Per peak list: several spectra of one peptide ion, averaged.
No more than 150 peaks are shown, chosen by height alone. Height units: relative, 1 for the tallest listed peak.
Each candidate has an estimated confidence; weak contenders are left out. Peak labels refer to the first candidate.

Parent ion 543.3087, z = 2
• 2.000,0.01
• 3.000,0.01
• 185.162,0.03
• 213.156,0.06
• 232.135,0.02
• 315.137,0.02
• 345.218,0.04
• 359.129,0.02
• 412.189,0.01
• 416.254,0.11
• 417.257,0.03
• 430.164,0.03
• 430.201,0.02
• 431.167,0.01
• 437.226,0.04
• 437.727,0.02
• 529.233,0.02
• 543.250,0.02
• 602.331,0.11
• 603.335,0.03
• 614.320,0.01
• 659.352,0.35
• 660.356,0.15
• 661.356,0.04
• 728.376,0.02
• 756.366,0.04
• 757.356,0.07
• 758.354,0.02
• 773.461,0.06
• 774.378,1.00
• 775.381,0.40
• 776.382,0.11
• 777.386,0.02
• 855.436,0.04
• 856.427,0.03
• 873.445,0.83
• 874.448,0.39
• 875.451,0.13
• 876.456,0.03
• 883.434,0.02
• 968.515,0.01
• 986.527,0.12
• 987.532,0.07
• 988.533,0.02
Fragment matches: 232.135 = y2, 345.218 = y3, 416.254 = y4, 602.331 = y5, 659.352 = y6, 774.378 = y7, 873.445 = y8, 437.226 = y8++, 986.527 = y9, 213.156 = b2, 757.356 = y7-NH3, 185.162 = a2, 315.137 = internal GWA, 359.129 = internal N(+0.98)GW, 430.164 = internal N(+0.98)GWA, 417.257 = y4 isotope, 431.167 = internal N(+0.98)GWA isotope, 437.727 = y8++ isotope, 603.335 = y5 isotope, 660.356 = y6 isotope, 661.356 = y6 2nd isotope, 758.354 = y7-NH3 isotope, 775.381 = y7 isotope, 776.382 = y7 2nd isotope, 777.386 = y7 3rd isotope, 874.448 = y8 isotope, 875.451 = y8 2nd isotope, 876.456 = y8 3rd isotope, 987.532 = y9 isotope, 988.533 = y9 2nd isotope
Proposed peptides: {"VLVN(+0.98)GWAIGR": "99%"}
Chemical formula: C50H80N14O13 | Calculated mass: 1084.6029 Da | From protein: Cytochrome P450 71C3 (CYP71C3, P93703) | Residues: 422-431 | Order not fixed by the main ion series: G9-R10

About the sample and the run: The sample was sourced from Zea mays. The fragments were produced by CID.